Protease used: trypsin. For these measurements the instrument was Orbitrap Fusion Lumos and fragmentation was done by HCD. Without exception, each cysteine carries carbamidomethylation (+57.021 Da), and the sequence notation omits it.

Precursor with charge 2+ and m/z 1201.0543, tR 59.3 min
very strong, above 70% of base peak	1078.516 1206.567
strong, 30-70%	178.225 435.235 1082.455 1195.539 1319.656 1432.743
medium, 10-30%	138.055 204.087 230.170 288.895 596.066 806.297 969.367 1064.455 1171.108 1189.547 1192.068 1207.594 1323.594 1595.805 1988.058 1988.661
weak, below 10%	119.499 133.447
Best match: NGGETSEMYLIQPEDSSKPYR
Confidence: fairly confident, 90%
Error: +1.5 ppm; Intensity explained: 66%; Bonds covered: 6 of 20; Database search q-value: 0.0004; Neutral mass: 2400.094 Da; Order taken from the database: N1-M8, P13-K18, P19-R21
Labelled peaks:
m/z 435.235: y(3)
m/z 806.297: b(8)
m/z 969.367: b(9)
m/z 1078.516: y(9)
m/z 1082.455: b(10)
m/z 1189.547: y(10)-NH3
m/z 1195.539: b(11)
m/z 1206.567: y(10)
m/z 1319.656: y(11)
m/z 1323.594: b(12)
m/z 1432.743: y(12)
m/z 1595.805: y(13)